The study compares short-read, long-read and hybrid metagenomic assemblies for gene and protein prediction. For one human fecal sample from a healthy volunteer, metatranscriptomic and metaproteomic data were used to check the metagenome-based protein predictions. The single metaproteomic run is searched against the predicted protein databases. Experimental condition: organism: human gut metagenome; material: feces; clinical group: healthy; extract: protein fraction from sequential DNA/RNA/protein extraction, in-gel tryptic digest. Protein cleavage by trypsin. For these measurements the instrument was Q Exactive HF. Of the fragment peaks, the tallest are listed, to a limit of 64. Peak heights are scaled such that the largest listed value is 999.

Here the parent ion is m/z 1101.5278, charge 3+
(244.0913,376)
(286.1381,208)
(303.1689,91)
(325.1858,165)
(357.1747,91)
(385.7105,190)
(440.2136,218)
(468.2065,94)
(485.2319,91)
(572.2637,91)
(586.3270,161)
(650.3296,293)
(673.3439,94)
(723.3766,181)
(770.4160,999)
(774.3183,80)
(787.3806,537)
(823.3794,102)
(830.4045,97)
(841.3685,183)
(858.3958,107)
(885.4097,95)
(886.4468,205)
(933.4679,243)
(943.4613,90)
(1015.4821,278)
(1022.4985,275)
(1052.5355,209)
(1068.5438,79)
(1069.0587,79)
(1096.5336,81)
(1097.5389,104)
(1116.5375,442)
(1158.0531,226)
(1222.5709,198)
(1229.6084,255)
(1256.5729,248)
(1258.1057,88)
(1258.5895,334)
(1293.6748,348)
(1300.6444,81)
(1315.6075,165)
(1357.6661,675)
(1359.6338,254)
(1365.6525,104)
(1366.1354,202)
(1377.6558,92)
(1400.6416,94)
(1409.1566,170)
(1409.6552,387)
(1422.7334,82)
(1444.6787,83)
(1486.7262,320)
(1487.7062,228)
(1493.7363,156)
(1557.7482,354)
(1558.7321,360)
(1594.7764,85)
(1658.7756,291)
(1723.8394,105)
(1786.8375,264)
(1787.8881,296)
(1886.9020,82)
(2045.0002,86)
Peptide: GLDKASSNAQDGVSSVQTAEGALTEVHSM(+15.99)LQR, probable
Matched intensity: 50%; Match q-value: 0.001; Precursor neutral mass: 3301.562 Da; Order not shown by the fragments: G1-D3, K4-A5, S7-S15, S28-L30, Q31-R32
Annotated peaks:
(244.0913,376) none
(286.1381,208) b3
(303.1689,91) y2
(325.1858,165) none
(357.1747,91) none
(385.7105,190) none
(440.2136,218) none
(468.2065,94) none
(485.2319,91) none
(572.2637,91) none
(586.3270,161) y5-CH4SO
(650.3296,293) y5
(673.3439,94) none
(723.3766,181) y6-CH4SO
(770.4160,999) none
(774.3183,80) none
(787.3806,537) y6
(823.3794,102) none
(830.4045,97) none
(841.3685,183) none
(858.3958,107) none
(885.4097,95) y16-NH3^2+
(886.4468,205) y7
(933.4679,243) none
(943.4613,90) y17^2+
(1015.4821,278) y8
(1022.4985,275) none
(1052.5355,209) y9-CH4SO
(1068.5438,79) none
(1069.0587,79) none
(1096.5336,81) none
(1097.5389,104) none
(1116.5375,442) y9
(1158.0531,226) none
(1222.5709,198) none
(1229.6084,255) y10
(1256.5729,248) y24-H2O^2+
(1258.1057,88) none
(1258.5895,334) b26^2+
(1293.6748,348) y12-CH4SO
(1300.6444,81) y11
(1315.6075,165) none
(1357.6661,675) y12
(1359.6338,254) none
(1365.6525,104) none
(1366.1354,202) y26^2+
(1377.6558,92) y27-CH4SO^2+
(1400.6416,94) b15-NH3
(1409.1566,170) none
(1409.6552,387) y27^2+
(1422.7334,82) none
(1444.6787,83) none
(1486.7262,320) y13
(1487.7062,228) none
(1493.7363,156) none
(1557.7482,354) y14
(1558.7321,360) none
(1594.7764,85) none
(1658.7756,291) y15
(1723.8394,105) none
(1786.8375,264) y16
(1787.8881,296) none
(1886.9020,82) none
(2045.0002,86) none